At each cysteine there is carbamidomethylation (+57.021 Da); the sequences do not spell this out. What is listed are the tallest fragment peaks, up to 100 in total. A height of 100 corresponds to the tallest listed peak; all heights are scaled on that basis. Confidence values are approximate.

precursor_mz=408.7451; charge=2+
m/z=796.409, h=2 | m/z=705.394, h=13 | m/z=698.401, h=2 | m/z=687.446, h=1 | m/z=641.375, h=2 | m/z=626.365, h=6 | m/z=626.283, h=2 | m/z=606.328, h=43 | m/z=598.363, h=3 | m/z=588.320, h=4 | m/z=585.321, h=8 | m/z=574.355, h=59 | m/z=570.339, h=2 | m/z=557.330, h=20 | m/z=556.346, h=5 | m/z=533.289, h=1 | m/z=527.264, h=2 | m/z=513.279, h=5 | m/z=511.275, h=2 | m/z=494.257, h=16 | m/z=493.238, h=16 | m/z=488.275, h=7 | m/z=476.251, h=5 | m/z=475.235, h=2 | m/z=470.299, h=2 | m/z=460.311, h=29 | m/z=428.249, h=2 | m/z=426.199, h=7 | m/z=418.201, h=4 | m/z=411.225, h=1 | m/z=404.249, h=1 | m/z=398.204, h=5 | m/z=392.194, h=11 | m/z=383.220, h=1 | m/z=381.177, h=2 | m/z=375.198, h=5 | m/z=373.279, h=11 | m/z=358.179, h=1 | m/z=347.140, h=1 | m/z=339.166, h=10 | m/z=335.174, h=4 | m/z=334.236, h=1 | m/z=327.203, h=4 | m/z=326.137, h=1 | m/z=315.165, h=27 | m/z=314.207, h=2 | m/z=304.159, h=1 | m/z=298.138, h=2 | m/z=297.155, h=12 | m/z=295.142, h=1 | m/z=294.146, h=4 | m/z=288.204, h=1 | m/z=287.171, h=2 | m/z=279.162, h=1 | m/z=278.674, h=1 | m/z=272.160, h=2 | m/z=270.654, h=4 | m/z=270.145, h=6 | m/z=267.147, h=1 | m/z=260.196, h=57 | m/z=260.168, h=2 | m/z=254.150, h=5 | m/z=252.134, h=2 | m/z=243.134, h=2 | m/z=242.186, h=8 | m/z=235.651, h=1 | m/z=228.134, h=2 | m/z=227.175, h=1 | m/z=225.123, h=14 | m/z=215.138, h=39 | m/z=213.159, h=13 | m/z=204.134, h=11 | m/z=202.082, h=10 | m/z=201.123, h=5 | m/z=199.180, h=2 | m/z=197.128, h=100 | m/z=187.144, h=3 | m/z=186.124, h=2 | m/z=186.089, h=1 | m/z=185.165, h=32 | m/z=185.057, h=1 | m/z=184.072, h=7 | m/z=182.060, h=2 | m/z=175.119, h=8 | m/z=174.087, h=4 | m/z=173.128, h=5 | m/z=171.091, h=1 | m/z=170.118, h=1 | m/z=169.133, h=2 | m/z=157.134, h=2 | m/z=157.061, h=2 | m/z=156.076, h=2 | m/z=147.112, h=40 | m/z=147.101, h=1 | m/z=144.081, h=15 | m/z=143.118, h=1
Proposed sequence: EINSILK (prob. 95%)
PTMs: none; Error: +0.5 ppm; Matched intensity: 43%; Bonds covered: 6 of 6; Neutral mass: 815.476 Da
Assignments: 147.112 -> y1, 215.138 -> a2, 225.123 -> b2-H2O, 242.186 -> y2-H2O, 243.134 -> b2, 260.196 -> y2, 278.674 -> y5-H2O++, 297.155 -> internal INS-H2O, 314.207 -> internal SIL, 315.165 -> internal INS, 339.166 -> b3-H2O, 373.279 -> y3, 426.199 -> b4-H2O, 428.249 -> internal INSI, 460.311 -> y4, 556.346 -> y5-H2O, 557.330 -> y5-NH3, 574.355 -> y5, 687.446 -> y6

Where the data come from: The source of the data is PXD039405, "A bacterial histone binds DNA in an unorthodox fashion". Conditions of this sample: organism: Bdellovibrio bacteriovorus; material: cells; extract: whole cell extract; method: Q Exactive, HCD, 120 min gradient. Digestion of the proteins employed trypsin. Precursor fragmentation: HCD.